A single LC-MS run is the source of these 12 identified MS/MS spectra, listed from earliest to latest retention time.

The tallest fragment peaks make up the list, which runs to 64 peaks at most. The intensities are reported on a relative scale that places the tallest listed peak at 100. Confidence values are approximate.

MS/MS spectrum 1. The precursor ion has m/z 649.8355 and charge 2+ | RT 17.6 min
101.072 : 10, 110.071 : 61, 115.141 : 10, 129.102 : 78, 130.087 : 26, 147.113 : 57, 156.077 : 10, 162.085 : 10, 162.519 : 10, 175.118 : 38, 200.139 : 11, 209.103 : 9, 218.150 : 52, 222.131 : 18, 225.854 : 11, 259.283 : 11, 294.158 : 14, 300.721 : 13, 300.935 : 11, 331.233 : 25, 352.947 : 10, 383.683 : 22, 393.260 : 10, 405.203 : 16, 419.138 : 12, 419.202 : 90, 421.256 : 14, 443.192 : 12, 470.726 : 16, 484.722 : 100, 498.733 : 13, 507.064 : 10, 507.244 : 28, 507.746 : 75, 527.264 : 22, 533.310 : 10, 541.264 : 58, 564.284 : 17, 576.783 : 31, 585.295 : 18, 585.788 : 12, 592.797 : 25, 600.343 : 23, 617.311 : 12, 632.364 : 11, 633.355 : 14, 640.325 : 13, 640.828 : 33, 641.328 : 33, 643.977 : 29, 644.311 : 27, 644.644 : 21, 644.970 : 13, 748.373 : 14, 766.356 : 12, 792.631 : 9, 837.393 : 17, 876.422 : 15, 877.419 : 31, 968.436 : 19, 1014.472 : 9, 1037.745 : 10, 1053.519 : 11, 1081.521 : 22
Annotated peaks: 101.072 Q immonium, 110.071 H immonium, 129.102 y1-H2O, 130.087 y1-NH3, 147.113 y1, 200.139 y2-H2O, 209.103 internal HA, 218.150 y2, 331.233 y3, 383.683 b7 2+, 419.202 b8 2+, 484.722 b9 2+, 533.310 y5, 541.264 b10 2+, 576.783 b11 2+, 640.828 precursor-H2O 2+, 641.328 precursor-NH3 2+, 766.356 b7, 837.393 b8, 968.436 b9, 1053.519 a10, 1081.521 b10
Possible identities:
1. GGQTREHAMLAK - 0.90

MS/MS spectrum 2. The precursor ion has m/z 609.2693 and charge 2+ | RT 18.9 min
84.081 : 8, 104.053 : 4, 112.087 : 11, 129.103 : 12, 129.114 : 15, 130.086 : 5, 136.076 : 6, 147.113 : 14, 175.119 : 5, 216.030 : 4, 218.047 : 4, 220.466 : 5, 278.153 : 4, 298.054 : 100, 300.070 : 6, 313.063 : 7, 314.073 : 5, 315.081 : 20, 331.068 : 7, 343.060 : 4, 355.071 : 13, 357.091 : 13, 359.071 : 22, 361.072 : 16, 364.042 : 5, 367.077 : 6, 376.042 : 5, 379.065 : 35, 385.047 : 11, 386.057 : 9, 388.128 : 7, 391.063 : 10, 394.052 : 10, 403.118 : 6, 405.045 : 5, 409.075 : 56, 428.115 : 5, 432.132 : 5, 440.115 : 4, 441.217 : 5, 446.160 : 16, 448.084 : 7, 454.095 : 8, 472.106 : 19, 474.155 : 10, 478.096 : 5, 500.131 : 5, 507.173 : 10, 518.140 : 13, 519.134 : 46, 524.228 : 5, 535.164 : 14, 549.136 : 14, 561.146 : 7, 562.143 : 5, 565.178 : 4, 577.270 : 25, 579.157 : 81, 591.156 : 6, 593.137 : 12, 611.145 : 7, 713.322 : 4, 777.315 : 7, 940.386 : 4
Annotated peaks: 84.081 K-NH3 immonium, 104.053 M immonium, 112.087 R-NH3 immonium, 129.103 y1-H2O, 129.114 R immonium, 130.086 y1-NH3, 136.076 Y immonium, 147.113 y1, 278.153 y2, 441.217 y3, 577.270 precursor-CH4SO 2+, 713.322 b6-CH4SO, 777.315 b6, 940.386 b7
Possible identities:
1. TM(+15.99)RQEDYMK - 0.90

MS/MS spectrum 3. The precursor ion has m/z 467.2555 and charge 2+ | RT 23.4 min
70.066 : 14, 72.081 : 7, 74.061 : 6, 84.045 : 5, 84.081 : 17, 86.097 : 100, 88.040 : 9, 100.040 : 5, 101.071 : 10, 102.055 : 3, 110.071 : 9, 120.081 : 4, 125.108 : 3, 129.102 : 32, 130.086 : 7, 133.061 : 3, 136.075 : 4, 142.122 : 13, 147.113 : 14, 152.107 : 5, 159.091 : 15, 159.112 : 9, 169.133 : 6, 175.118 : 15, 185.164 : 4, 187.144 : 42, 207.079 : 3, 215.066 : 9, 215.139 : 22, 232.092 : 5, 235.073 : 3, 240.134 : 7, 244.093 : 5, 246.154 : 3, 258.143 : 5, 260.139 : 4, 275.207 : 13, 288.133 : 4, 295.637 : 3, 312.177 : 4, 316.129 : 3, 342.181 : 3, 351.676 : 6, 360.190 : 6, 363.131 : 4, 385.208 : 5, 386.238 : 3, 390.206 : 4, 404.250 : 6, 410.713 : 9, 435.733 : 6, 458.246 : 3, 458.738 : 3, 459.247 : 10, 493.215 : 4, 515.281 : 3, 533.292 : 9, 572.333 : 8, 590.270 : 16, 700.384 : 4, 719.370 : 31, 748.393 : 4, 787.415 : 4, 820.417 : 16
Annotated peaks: 74.061 T immonium, 84.045 E-H2O immonium, 84.081 K-NH3 immonium, 86.097 L/I immonium, 102.055 E immonium, 129.102 y1-H2O, 130.086 y1-NH3, 147.113 y1, 159.091 W immonium, 187.144 a2, 215.139 b2, 258.143 y4-H2O 2+, 260.139 internal TW-CO, 275.207 y2, 288.133 internal TW, 316.129 internal WE, 351.676 y5-NH3 2+, 360.190 y5 2+, 386.238 y3-H2O, 404.250 y3, 410.713 y6 2+, 458.246 precursor-H2O 2+, 458.738 precursor-NH3 2+, 515.281 y4-H2O, 533.292 y4, 719.370 y5, 820.417 y6
Possible identities:
1. LTWEEKK - 0.99
Looks chimeric with: M(+15.99)SQLFHR (2+), giving 175.118 y1, 235.073 b2, 312.177 y2, 363.131 b3, 459.247 y3, 572.333 y4, 700.384 y5, 787.415 y6

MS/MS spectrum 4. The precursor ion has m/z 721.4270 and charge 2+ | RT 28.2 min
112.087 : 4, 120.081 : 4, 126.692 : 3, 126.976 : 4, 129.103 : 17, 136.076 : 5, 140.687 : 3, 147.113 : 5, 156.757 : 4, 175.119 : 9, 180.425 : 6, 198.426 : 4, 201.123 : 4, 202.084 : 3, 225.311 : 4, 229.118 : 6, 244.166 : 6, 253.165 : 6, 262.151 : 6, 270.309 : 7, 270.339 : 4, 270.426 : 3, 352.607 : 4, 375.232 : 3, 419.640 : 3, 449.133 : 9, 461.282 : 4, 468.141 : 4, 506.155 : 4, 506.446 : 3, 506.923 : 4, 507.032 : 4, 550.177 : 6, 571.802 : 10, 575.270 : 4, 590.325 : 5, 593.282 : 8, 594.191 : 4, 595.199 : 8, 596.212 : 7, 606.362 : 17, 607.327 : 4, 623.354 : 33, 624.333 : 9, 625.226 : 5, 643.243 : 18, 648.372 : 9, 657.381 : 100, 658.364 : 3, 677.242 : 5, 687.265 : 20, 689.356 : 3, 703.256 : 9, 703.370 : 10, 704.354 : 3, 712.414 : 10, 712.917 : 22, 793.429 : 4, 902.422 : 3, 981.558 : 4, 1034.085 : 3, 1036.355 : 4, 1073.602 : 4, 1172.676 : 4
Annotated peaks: 112.087 R-NH3 immonium, 129.103 y1-H2O, 147.113 y1, 253.165 b2-NH3, 461.282 y4, 590.325 y5, 648.372 b11 2+, 712.414 precursor-H2O 2+, 712.917 precursor-NH3 2+, 981.558 b8, 1073.602 y9, 1172.676 y10
Possible identities:
1. LRVLLQEEGTRK - 0.90

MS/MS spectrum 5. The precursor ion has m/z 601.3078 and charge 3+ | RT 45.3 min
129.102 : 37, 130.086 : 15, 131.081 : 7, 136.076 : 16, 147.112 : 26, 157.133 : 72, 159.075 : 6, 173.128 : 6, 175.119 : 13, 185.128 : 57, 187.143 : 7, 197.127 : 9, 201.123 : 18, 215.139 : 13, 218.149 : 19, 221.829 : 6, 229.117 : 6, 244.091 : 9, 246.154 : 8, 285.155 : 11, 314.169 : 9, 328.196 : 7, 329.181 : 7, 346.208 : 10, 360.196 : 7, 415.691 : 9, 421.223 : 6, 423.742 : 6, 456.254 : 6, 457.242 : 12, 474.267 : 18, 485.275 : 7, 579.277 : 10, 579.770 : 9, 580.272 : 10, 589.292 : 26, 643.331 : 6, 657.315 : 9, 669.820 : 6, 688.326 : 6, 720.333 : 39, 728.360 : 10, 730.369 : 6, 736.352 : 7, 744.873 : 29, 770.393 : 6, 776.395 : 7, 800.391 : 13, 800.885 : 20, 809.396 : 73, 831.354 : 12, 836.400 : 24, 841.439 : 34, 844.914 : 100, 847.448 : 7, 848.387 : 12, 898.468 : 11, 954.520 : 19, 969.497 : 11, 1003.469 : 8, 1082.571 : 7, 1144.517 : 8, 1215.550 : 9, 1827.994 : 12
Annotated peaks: 129.102 y1-H2O, 130.086 y1-NH3, 147.112 y1, 157.133 a2, 185.128 b2, 201.123 y2-NH3, 218.149 y2, 244.091 internal DQ, 314.169 b3, 328.196 y3-H2O, 329.181 y3-NH3, 346.208 y3, 415.691 y7-H2O 2+, 421.223 b7 2+, 456.254 y4-H2O, 457.242 y4-NH3, 474.267 y4, 589.292 y5, 688.326 y11 2+, 720.333 y6, 736.352 y12-NH3 2+, 744.873 y12 2+, 800.391 y13-H2O 2+, 800.885 y13-NH3 2+, 809.396 y13 2+, 831.354 y7-NH3, 836.400 y14-NH3 2+, 841.439 b7, 844.914 y14 2+, 848.387 y7, 954.520 b8, 1082.571 b9
Possible identities:
1. IAELREELQMDQQAK - 0.99

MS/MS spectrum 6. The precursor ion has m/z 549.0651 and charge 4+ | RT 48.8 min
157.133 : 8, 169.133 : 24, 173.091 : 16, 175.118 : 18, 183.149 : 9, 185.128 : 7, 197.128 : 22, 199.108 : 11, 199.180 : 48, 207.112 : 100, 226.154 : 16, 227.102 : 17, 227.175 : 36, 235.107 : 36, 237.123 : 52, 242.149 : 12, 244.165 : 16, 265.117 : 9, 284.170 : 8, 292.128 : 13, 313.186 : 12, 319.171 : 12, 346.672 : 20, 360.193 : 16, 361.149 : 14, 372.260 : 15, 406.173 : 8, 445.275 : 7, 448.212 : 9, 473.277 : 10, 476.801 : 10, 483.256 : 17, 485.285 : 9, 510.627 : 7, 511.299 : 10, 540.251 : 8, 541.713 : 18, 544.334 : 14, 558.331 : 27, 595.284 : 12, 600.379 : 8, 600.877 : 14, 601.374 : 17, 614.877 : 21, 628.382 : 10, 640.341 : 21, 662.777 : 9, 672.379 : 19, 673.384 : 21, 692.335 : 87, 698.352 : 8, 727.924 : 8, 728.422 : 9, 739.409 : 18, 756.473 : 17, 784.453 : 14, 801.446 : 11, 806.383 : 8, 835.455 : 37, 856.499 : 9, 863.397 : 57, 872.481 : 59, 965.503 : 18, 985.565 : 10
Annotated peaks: 284.170 y2, 476.801 b9 2+, 483.256 y8 2+, 511.299 y4, 558.331 b10 2+, 600.379 a6, 614.877 b11 2+, 628.382 b6, 640.341 y5, 727.924 b13 2+, 728.422 b13 2+ 13C, 739.409 y6, 756.473 b7, 965.503 y8
Possible identities:
1. LRGISTKPVYIPEVELNHK - 0.90

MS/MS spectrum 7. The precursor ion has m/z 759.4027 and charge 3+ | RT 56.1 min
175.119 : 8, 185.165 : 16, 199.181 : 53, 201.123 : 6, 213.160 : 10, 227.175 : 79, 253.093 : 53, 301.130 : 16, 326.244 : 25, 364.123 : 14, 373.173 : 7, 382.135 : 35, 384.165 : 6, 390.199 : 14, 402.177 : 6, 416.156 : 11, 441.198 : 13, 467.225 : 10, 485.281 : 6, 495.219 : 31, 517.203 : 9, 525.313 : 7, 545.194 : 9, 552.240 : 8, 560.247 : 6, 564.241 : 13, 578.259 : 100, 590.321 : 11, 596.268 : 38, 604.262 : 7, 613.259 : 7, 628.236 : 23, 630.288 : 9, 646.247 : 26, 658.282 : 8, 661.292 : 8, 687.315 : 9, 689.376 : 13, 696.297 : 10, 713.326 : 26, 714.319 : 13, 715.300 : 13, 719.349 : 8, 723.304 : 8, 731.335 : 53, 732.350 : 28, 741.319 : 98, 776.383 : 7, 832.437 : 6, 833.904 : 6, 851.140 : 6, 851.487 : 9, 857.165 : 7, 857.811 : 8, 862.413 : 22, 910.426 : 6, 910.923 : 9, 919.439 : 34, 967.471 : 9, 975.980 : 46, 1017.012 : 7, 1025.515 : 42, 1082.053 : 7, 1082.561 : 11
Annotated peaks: 199.181 a2, 227.175 b2, 326.244 b3, 373.173 y3-NH3, 390.199 y3, 590.321 y5, 719.349 y6, 832.437 y7, 833.904 y15 2+, 862.413 y16 2+, 910.426 y17-H2O 2+, 910.923 y17-NH3 2+, 919.439 y17 2+, 967.471 y18-NH3 2+, 975.980 y18 2+, 1017.012 y19-NH3 2+, 1025.515 y19 2+, 1082.053 y20 2+, 1082.561 y20 2+ 13C
Possible identities:
1. ILVLNGGYRGNEGTLESINEK - 0.99

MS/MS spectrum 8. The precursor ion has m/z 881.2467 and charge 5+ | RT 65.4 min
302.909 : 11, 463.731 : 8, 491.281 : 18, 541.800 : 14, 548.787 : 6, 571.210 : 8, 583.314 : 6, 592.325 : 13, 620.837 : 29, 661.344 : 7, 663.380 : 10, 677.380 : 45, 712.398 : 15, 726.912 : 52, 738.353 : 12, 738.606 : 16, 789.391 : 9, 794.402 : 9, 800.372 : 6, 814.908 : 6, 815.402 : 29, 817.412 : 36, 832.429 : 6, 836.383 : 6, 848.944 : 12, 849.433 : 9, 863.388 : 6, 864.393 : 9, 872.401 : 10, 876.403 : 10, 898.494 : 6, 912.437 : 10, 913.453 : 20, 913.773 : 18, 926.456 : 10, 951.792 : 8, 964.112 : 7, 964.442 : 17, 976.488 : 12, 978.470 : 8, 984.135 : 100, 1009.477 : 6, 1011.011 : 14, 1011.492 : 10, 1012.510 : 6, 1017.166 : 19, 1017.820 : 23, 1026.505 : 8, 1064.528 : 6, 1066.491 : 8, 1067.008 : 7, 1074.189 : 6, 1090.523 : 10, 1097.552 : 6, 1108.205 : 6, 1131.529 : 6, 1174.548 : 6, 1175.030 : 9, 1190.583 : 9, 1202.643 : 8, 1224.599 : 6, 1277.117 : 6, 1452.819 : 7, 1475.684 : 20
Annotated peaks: 463.731 y8 2+, 491.281 b8 2+, 541.800 b9 2+, 548.787 y10 2+, 571.210 internal PDWGD, 583.314 b10-H2O 2+, 592.325 b10 2+, 620.837 b11 2+, 661.344 y6, 677.380 b12 2+, 726.912 b13 2+, 789.391 y7, 832.429 y22 3+, 912.437 y16 2+, 913.453 y24 3+, 926.456 y8, 951.792 y25 3+, 976.488 y17 2+, 984.135 y26 3+, 1017.166 y27 3+, 1190.583 y21 2+, 1452.819 b13, 1475.684 y26 2+
Possible identities:
1. HIKKPDYVTTGIVPDWGDSIEVKNEDQIQGLHQACQLAR - 0.90

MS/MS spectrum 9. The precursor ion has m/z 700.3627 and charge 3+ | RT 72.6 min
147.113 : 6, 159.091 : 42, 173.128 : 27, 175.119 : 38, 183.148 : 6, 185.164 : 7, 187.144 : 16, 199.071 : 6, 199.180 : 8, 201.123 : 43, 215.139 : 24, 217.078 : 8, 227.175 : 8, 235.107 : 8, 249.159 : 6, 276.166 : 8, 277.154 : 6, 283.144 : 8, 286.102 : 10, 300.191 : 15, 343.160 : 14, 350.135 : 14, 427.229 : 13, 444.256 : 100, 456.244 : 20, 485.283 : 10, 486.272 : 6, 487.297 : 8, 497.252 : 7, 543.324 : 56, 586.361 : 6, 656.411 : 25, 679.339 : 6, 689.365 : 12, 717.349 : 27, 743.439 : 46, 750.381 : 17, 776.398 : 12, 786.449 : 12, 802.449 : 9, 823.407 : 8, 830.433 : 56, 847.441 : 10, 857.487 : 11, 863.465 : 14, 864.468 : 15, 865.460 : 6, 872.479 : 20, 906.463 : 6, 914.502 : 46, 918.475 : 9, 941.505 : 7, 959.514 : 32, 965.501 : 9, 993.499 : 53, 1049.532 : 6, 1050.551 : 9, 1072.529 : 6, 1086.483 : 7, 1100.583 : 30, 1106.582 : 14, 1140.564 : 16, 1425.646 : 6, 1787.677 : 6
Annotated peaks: 175.119 y1, 235.107 internal FS, 249.159 internal LY-CO, 277.154 internal LY, 427.229 y4-NH3, 444.256 y4, 497.252 b9 2+, 543.324 y5, 656.411 y6, 717.349 b7, 743.439 y7, 830.433 b8, 872.479 y8, 941.505 y9-H2O, 959.514 y9, 965.501 a9, 993.499 b9, 1106.582 y10, 1140.564 b10
Possible identities:
1. STSRDAVLYFSESLVPTAR - 0.99
Looks chimeric with: SLVWGAEAVQALR (2+), giving 201.123 b2, 300.191 b3, 486.272 b4, 487.297 y4, 786.449 y7, 857.487 y8, 914.502 y9, 1100.583 y10

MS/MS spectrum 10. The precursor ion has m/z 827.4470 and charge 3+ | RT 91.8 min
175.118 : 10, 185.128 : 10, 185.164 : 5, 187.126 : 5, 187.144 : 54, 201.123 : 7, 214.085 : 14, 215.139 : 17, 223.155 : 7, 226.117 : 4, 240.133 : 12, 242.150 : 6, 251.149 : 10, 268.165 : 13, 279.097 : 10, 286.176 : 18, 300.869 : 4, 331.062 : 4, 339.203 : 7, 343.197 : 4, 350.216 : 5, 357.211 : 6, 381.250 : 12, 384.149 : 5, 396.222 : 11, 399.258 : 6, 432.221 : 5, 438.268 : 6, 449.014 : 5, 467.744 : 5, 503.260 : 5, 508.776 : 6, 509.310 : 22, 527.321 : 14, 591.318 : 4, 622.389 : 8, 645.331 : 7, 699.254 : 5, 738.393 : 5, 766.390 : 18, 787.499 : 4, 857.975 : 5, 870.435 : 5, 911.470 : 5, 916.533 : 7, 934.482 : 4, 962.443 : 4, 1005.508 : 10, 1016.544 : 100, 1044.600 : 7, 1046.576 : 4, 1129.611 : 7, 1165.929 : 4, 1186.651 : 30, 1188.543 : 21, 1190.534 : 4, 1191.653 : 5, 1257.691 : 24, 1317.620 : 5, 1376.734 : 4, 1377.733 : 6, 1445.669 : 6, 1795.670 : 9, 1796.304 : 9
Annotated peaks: 223.155 a2, 251.149 b2, 350.216 b3, 432.221 b8 2+, 467.744 b9 2+, 503.260 b10 2+, 645.331 b13 2+, 738.393 a7, 766.390 b7, 787.499 y8, 857.975 y17 2+, 916.533 y9, 934.482 b9, 1005.508 b10, 1044.600 y10, 1191.653 y11, 1376.734 y13, 1377.733 y13 13C
Possible identities:
1. HLVMGDIPAAVNAFQEAASLLGKK - 0.90

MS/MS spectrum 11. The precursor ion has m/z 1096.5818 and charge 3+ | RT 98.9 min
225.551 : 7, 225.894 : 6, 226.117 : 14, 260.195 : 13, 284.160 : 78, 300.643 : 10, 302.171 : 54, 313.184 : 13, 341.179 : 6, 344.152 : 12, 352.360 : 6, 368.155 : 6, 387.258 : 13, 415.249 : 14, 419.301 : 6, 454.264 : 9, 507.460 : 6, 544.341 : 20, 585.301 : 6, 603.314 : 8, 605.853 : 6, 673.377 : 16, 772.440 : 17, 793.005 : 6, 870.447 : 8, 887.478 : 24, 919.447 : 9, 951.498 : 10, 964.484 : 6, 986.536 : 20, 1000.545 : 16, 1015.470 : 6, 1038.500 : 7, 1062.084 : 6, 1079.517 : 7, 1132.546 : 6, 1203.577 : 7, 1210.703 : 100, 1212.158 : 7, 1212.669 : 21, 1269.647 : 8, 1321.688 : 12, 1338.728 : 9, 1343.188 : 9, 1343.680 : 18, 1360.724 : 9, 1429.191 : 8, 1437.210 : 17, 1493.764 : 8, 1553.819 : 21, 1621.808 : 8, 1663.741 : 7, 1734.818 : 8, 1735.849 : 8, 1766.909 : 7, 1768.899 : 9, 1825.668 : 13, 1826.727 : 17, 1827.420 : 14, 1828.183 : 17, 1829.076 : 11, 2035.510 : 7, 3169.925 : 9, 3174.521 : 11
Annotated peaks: 226.117 internal QP, 260.195 y2, 284.160 b3-H2O, 302.171 b3, 344.152 internal SQQ, 387.258 a4, 415.249 b4, 454.264 b5-H2O, 544.341 y5, 585.301 b6-H2O, 603.314 b6, 605.853 y11 2+, 673.377 y6, 772.440 y7, 870.447 y8-NH3, 887.478 y8, 1000.545 y9, 1079.517 b20-NH3 2+, 1210.703 y11, 1212.158 y22 2+, 1269.647 y23 2+, 1338.728 y12, 1343.188 y24 2+, 1343.680 y24 2+ 13C, 1437.210 y26 2+, 1493.764 y27 2+, 1553.819 y14
Possible identities:
1. TSLIGMFDSDVNKLNVSQQPLLDVEGNLIK - 0.90

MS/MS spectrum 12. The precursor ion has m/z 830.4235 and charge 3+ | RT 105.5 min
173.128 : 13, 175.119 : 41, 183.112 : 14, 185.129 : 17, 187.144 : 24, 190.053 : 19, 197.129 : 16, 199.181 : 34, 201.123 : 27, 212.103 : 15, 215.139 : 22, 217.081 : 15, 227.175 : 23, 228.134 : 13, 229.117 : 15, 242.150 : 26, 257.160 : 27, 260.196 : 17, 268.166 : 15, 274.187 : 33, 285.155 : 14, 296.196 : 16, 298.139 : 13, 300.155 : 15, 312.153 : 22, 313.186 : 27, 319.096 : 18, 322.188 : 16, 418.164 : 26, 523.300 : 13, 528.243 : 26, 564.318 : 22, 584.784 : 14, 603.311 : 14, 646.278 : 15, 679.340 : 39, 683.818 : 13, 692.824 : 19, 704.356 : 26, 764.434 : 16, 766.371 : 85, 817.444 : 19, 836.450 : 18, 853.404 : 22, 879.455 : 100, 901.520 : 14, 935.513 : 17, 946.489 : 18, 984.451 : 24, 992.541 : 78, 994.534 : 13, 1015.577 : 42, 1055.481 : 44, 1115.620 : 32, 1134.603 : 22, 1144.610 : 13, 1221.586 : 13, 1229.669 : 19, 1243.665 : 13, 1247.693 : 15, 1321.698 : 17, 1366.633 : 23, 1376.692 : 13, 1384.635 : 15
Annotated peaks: 173.128 internal IS-CO, 175.119 y1, 183.112 a2, 185.129 internal AI, 187.144 internal TL-CO, 197.129 internal TL-H2O, 199.181 internal LL-CO, 201.123 internal IS, 215.139 internal TL, 217.081 internal DT, 227.175 internal LL, 229.117 internal VE, 300.155 internal AID, 312.153 a3, 322.188 y2, 528.243 b10 2+, 564.318 y4, 584.784 b11 2+, 679.340 y5, 683.818 b13-H2O 2+, 692.824 b13 2+, 766.371 y6, 853.404 b8, 879.455 y7, 984.451 b9, 992.541 y8, 1055.481 b10, 1321.698 y11, 1366.633 b13-H2O, 1384.635 b13
Possible identities:
1. (-17.03)-QVEKANEAMAIDTLLISDELFR - 0.99

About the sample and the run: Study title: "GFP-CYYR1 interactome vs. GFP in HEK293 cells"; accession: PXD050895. Species of origin: Homo sapiens. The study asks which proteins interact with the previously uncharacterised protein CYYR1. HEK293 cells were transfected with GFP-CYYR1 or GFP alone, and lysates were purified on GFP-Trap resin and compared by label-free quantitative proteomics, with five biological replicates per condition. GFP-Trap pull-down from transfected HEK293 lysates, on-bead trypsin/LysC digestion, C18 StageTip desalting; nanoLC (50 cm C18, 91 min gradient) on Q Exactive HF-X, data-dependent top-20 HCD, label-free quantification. The sample: strain: HEK293; material: cell lysate; extract: GFP-Trap affinity pull-down. The digest was prepared with trypsin. Fragment spectra were generated by HCD and measured on Q Exactive HF-X.